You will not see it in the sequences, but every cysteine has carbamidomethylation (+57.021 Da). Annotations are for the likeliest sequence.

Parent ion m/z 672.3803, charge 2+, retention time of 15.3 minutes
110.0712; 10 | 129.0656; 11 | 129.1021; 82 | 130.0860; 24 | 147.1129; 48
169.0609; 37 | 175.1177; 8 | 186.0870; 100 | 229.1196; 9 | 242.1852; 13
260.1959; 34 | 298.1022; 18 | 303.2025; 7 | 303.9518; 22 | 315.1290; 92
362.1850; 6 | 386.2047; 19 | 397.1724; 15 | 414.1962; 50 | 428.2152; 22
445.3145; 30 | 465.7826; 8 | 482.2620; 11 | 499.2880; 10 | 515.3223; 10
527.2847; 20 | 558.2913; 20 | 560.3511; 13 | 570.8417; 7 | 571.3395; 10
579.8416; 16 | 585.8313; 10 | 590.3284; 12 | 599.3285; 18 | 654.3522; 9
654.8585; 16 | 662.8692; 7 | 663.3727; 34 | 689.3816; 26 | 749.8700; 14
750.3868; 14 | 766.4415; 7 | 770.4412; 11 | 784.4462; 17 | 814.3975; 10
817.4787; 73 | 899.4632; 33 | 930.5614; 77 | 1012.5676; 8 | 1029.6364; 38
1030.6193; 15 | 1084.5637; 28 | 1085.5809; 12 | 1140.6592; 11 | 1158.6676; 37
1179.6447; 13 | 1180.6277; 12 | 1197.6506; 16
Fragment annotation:
- 147.11: y1+
- 260.20: y2+
- 445.31: y4+
- 560.35: y5+
- 689.38: y6+
- 817.48: y7+
- 930.56: y8+
- 465.78: y8++
- 1029.64: y9+
- 515.32: y9++
- 1158.67: y10+
- 579.84: y10++
- 186.09: b2+
- 315.13: b3+
- 414.20: b4+
- 527.28: b5+
- 899.46: b8+
- 1084.56: b10+
- 1197.65: b11+
- 599.33: b11++
- 129.10: y1-H2O+
- 130.09: y1-NH3+
- 242.19: y2-H2O+
- 1140.66: y10-H2O+
- 570.84: y10-H2O++
- 169.06: b2-NH3+
- 298.10: b3-NH3+
- 397.17: b4-NH3+
- 1179.64: b11-H2O+
- 1180.63: b11-NH3+
- 590.33: b11-H2O++
- 386.20: a4+
- 499.29: a5+
- 663.37: parent-H2O++
- 229.12: EV internal
Best match: GQEVIKEDGKIK
Match confidence: 99%
Calculated mass: 1342.7456 Da; Share of listed intensity explained: 80%; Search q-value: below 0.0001; Taxon: Mus musculus; Observed mass: 1342.746 Da; Residues the ladder does not order: G1-Q2, G9-K10

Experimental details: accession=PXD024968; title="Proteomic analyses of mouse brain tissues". Sample from Mus musculus. Protease for the digest: trypsin. Acquisition: HCD on Q Exactive HF.